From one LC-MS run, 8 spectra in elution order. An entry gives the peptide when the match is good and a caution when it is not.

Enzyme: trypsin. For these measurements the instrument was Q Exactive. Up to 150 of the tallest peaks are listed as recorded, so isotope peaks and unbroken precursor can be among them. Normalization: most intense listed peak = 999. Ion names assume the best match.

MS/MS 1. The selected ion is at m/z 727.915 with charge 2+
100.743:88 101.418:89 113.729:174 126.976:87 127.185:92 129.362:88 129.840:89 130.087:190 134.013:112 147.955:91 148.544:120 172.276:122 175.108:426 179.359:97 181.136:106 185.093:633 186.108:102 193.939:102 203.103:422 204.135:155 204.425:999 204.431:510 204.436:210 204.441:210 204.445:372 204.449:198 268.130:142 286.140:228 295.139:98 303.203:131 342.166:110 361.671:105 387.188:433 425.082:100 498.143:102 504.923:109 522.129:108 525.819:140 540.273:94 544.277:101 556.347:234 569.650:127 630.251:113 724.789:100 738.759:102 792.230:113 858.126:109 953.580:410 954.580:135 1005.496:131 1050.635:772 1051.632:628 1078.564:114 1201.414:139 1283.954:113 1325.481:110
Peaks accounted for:
- y2 +GK, 204.135
- y3 +V, 303.203
- y6 +PGV, 556.347
- y10, 953.580
- y11 +P, 1050.635
- y11^2, 525.819
- b2 +TT, 203.103
- y1-NH3, 130.087
- b2-H2O, 185.093
- b3-H2O, 286.140
- b4-H2O, 387.188
- a2, 175.108
- y10 isotope, 954.580
- y11 isotope, 1051.632
Top candidate: TTTTPPATKPGVVGK
Probability: 90%
Calculated monoisotopic mass: 1453.8140 Da | Precursor neutral mass: 1453.815 Da

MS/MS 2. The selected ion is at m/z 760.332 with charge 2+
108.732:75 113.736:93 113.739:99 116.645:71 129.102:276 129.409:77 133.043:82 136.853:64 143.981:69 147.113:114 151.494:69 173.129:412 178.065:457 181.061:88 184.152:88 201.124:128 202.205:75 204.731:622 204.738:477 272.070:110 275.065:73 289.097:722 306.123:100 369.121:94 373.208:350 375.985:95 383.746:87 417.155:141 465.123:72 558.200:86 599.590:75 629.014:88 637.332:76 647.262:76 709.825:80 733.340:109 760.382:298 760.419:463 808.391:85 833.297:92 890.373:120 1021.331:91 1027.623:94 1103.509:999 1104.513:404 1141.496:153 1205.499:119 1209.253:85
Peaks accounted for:
- y1 +K, 147.113
- y3 +PE, 373.208
- y8, 890.373
- y11 +PAM(+15.99), 1205.499
- b2 +SL, 201.124
- y1-H2O, 129.102
- y11-CH4SO, 1141.496
- a2, 173.129
Top candidate: SLNPAM(+15.99)GTDEDPEK
Probability: 90%
Calculated monoisotopic mass: 1518.6508 Da | Precursor neutral mass: 1518.649 Da

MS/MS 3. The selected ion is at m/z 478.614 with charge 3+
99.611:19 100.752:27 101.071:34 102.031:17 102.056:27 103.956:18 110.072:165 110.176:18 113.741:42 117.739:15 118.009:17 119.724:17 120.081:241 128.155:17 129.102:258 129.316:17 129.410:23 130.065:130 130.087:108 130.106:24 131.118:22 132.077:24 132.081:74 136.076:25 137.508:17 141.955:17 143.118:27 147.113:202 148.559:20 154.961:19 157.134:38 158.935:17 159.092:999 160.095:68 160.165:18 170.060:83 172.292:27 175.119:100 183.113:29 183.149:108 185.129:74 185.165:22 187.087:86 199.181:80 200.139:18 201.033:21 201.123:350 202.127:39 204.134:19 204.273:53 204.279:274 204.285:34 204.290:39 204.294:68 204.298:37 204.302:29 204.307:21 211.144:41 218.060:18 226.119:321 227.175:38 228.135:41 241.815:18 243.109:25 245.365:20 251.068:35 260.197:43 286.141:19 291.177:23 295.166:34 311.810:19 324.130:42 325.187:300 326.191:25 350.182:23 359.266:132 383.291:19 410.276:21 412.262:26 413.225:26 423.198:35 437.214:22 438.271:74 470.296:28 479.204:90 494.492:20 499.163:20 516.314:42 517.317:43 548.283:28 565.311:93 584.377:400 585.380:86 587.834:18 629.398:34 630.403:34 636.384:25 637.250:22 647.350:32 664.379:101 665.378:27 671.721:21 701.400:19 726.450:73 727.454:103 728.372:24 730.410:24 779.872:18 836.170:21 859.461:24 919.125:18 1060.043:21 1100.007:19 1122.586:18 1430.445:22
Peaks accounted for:
- y1 +K, 147.113
- y2 +L, 260.197
- y3 +V, 359.266
- y5 +PQ, 584.377
- b5, 565.311
- b6 +V, 664.379
- y1-H2O, 129.102
- y1-NH3, 130.087
- y4-NH3, 470.296
- b5-NH3, 548.283
- b6-NH3, 647.350
- a6, 636.384
- int(ADV), 286.141
- int(HAD), 324.130
- int(PQV), 325.187
- int(HADV), 423.198
- int(LHAD), 437.214
- int(PQVL), 438.271
- Imm-Q, 101.071
- Imm-H, 110.072
- Imm-W, 159.092
- Imm-W isotope, 160.095
- int(PQV) isotope, 326.191
- y5 isotope, 585.380
- b6 isotope, 665.378
Top candidate: KLHADVWPQVLK
Probability: 99%
Calculated monoisotopic mass: 1432.8191 Da | Precursor neutral mass: 1432.820 Da

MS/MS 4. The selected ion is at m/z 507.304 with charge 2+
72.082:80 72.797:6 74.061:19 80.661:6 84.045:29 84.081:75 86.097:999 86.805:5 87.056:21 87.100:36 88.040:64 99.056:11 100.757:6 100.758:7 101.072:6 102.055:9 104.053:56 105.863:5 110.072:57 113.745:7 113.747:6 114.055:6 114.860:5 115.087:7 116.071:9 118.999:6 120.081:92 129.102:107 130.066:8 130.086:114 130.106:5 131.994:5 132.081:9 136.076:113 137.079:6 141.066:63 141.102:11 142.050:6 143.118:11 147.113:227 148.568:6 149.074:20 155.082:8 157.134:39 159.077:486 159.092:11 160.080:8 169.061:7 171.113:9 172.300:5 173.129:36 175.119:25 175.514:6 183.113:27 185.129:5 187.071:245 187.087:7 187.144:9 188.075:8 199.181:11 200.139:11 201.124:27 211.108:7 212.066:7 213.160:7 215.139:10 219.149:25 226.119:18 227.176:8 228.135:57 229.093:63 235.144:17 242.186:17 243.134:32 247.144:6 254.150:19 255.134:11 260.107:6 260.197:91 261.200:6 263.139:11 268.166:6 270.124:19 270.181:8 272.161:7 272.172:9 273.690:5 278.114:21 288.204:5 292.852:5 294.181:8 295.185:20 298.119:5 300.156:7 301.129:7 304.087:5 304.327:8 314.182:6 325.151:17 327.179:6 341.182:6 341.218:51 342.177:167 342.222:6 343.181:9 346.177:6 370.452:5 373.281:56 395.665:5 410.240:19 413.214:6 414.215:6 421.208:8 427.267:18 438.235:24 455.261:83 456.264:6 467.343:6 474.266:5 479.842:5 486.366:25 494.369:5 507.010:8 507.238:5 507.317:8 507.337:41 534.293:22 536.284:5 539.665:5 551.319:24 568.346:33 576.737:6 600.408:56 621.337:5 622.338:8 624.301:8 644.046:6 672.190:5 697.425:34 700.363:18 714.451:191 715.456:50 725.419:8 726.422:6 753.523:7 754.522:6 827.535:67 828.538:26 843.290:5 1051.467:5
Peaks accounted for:
- y1 +K, 147.113
- y2 +I, 260.197
- y3 +L, 373.281
- y4 +L, 486.366
- y5 +N, 600.408
- y6 +N, 714.451
- y7 +L, 827.535
- b2 +DA, 187.071
- b3 +L, 300.156
- y1-H2O, 129.102
- y1-NH3, 130.086
- y2-H2O, 242.186
- y6-NH3, 697.425
- b2-H2O, 169.061
- b6-NH3, 624.301
- a1, 88.040
- a2, 159.077
- a3, 272.161
- int(AL-CO), 157.134
- int(AL), 185.129
- int(LL-CO), 199.181
- int(LN-CO), 200.139
- int(LL), 227.176
- int(LN), 228.135
- int(NN), 229.093
- int(NLL), 341.218
- int(LNN), 342.177
- int(ALNN), 413.214
- int(LNNL), 455.261
- Imm-K-NH3, 84.081
- Imm-L/I, 86.097
- Imm-N, 87.056
- Imm-L/I isotope, 87.100
- y1-H2O isotope, 130.106
- a2 isotope, 160.080
- b2 isotope, 188.075
- y2 isotope, 261.200
- int(NLL) isotope, 342.222
- int(LNN) isotope, 343.181
- int(LNNL) isotope, 456.264
- y6 isotope, 715.456
- y7 isotope, 828.538
Top candidate: DALNNLLIK
Probability: 99%
Calculated monoisotopic mass: 1012.5917 Da | Precursor neutral mass: 1012.593 Da

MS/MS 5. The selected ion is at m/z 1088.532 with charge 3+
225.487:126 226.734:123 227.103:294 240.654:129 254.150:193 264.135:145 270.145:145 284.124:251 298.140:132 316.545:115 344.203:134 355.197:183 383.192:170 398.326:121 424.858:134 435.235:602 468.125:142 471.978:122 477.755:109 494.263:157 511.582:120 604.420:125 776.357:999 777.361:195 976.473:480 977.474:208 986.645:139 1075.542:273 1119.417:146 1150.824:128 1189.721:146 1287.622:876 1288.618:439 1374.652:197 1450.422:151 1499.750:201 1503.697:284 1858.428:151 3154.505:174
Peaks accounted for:
- y3 +YPR, 435.235
- y6 +PED, 776.357
- y8 +SL, 976.473
- y9 +V, 1075.542
- y11 +PD, 1287.622
- y12 +S, 1374.652
- y13 +E, 1503.697
- b3-H2O, 254.150
- int(PE), 227.103
- int(TAP), 270.145
- int(PEG), 284.124
- int(APE), 298.140
- int(PEGV), 383.192
- y6 isotope, 777.361
- y8 isotope, 977.474
- y11 isotope, 1288.618
Top candidate: VTAPEGVSTVGKPYGM(+15.99)GLESPDVSLPEDYPR
Probability: 60%
Precursor neutral mass: 3262.574 Da

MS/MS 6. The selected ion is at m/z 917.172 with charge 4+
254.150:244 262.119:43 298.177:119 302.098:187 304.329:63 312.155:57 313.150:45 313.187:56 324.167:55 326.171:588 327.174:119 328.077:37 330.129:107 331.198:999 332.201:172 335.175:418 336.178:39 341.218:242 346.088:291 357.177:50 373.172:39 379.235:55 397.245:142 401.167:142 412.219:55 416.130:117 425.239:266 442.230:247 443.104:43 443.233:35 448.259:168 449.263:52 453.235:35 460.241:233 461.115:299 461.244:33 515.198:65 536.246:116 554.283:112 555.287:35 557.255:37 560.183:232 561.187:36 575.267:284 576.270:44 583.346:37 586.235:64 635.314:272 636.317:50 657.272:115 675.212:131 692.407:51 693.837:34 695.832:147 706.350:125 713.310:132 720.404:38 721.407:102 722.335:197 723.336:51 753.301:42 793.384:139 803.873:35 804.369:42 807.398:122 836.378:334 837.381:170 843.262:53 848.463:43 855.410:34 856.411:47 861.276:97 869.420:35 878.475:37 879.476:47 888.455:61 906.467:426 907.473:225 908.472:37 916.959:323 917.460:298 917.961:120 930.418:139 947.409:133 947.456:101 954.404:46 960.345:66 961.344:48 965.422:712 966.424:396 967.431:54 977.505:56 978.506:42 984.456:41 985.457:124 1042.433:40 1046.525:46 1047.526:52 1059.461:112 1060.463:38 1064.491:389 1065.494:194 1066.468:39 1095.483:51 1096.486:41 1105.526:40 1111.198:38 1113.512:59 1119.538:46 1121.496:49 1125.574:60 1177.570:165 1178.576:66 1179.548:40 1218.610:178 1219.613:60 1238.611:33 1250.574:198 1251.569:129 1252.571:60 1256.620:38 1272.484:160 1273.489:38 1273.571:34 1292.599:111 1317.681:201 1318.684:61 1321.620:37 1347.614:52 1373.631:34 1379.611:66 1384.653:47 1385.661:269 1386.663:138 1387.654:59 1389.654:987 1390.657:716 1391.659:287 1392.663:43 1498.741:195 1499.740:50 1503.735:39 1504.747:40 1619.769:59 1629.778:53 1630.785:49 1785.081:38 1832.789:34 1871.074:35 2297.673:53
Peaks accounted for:
- y3 +PSK, 331.198
- y4 +E, 460.241
- y5 +D, 575.267
- y6 +F, 722.335
- y7 +N, 836.378
- y8 +E, 965.422
- y9 +V, 1064.491
- y10 +L, 1177.570
- y11 +D, 1292.599
- y12 +P, 1389.654
- b8, 807.398
- b9 +V, 906.467
- b13, 1218.610
- b14 +V, 1317.681
- b16 +GE, 1503.735
- y3-H2O, 313.187
- y4-H2O, 442.230
- y5-H2O, 557.255
- y8-H2O, 947.409
- b3-H2O, 254.150
- b9-H2O, 888.455
- a9, 878.475
- int(NF), 262.119
- int(GED), 302.098
- int(PDV), 312.155
- int(PSGA), 313.150
- int(VSH), 324.167
- int(PDL), 326.171
- int(DVD), 330.129
- int(DDD), 346.088
- int(AVGE), 357.177
- int(VGED), 401.167
- int(PSGAV), 412.219
- int(VPDL), 425.239
- int(DDDD), 461.115
- int(PDVSH), 536.246
- int(PDLVE), 554.283
- int(PDVSHV), 635.314
- int(PDL) isotope, 327.174
- y3 isotope, 332.201
- y4-H2O isotope, 443.233
- y4 isotope, 461.244
- int(PDLVE) isotope, 555.287
- y5 isotope, 576.270
- int(PDVSHV) isotope, 636.317
- y6 isotope, 723.336
- y7 isotope, 837.381
- b9 isotope, 907.473
- b9 2nd isotope, 908.472
- y8 isotope, 966.424
- y8 2nd isotope, 967.431
- y9 isotope, 1065.494
- y10 isotope, 1178.576
- b13 isotope, 1219.613
- b14 isotope, 1318.684
- y12 isotope, 1390.657
- y12 2nd isotope, 1391.659
- y12 3rd isotope, 1392.663
- b16 isotope, 1504.747
Top candidate: ISAPDVSHVPSGAVGEDVDDDDVPDLVENFDEPSK
Probability: 90%
Calculated monoisotopic mass: 3664.6540 Da | Precursor neutral mass: 3664.659 Da

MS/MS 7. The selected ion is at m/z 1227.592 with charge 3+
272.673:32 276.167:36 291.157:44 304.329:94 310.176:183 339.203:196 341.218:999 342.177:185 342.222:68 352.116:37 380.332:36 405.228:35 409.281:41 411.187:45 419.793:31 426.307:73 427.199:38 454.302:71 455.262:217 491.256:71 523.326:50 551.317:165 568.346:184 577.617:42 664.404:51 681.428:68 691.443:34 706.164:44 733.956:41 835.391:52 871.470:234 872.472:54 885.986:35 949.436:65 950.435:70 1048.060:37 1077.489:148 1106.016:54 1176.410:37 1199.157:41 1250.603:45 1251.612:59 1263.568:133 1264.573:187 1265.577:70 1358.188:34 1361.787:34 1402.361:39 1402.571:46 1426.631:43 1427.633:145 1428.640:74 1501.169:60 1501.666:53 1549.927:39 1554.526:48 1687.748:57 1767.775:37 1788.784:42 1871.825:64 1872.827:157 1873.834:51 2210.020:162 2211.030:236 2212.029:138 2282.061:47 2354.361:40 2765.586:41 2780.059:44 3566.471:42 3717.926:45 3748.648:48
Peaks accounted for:
- y2 +YK, 310.176
- y6, 871.470
- y9 +YTD, 1250.603
- y14, 1871.825
- y17 +PLQ, 2210.020
- b3 +ILN, 341.218
- b4 +I, 454.302
- b5 +N, 568.346
- b6 +L, 681.428
- b5-NH3, 551.317
- b6-NH3, 664.404
- a4, 426.307
- int(PLQ), 339.203
- int(NIN), 342.177
- int(LNIN), 455.262
- b3 isotope, 342.222
- y6 isotope, 872.472
- y9 isotope, 1251.612
- y17 isotope, 2211.030
- y17 2nd isotope, 2212.029
Top candidate: ILNINLGQEEEFAPLQGQC(+57.02)FEYTDREYLYK
Probability: 90%
Calculated monoisotopic mass: 3679.7505 Da | Precursor neutral mass: 3679.754 Da

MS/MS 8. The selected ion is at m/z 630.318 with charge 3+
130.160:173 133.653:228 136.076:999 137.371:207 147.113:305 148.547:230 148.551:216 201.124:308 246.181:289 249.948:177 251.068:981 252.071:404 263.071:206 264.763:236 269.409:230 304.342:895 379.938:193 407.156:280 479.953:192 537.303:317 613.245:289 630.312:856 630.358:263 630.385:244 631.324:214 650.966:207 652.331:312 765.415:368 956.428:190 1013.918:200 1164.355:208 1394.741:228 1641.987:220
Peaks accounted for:
- y1 +K, 147.113
- y2 +V, 246.181
- y5 +SGF, 537.303
- y6 +D, 652.331
- y7 +I, 765.415
- int(DSGF), 407.156
- Imm-Y, 136.076
Top candidate: TSIVDM(+15.99)AYNLIDSGFVK
Probability: 90%
Calculated monoisotopic mass: 1887.9288 Da | Precursor neutral mass: 1887.932 Da